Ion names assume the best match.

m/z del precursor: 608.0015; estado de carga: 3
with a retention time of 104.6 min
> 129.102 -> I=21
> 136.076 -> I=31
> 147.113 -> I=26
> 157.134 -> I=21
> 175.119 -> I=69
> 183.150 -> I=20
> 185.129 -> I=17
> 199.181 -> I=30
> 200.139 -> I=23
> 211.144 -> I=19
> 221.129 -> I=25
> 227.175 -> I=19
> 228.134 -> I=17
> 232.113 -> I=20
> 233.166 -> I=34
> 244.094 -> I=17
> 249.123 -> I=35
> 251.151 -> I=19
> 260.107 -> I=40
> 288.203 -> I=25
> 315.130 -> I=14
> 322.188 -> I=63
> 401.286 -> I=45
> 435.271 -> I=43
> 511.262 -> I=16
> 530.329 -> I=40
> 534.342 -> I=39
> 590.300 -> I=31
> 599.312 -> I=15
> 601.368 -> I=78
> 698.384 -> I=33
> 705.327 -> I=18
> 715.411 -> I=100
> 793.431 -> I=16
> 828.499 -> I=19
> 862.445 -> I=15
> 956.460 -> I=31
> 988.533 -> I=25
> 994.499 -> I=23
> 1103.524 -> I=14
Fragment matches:
175.12 → y1 +R
288.20 → y2 +I
401.29 → y3 +L
530.33 → y4 +E
601.37 → y5 +A
715.41 → y6 +N
828.50 → y7 +L
185.13 → b2 +LA
322.19 → b3 +H
435.27 → b4 +L
534.34 → b5 +V
793.43 → b8 +SDG
994.50 → b10 +SN
698.38 → y6-NH3
862.45 → b9-H2O
157.13 → a2
199.18 → internal-LI-CO
200.14 → internal-NL-CO
227.18 → internal-LI
228.13 → internal-NL
251.15 → internal-HL
315.13 → internal-NAE
Sequence: LAHLVSDGSNLNAELIR 99%
Molecular formula: C78H132N24O26
Calculated mass: 1820.9745 Da
Matched intensity: 64%
Protein match: Nucleoporin_N domain-containing protein (npp-8, Q95Y15)
Neutral mass: 1820.983 Da
Residues the ladder does not order: L1-A2, S6-G8, S9-N10

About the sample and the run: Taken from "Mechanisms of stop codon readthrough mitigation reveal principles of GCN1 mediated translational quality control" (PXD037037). Species in the dataset: Caenorhabditis elegans and Homo sapiens. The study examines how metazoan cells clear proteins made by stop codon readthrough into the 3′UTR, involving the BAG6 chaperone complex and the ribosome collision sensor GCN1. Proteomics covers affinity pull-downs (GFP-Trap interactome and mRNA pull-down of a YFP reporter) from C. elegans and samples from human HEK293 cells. Digestion enzyme: trypsin. The peptide ions were fragmented by HCD; the mass spectrometer was Q Exactive HF.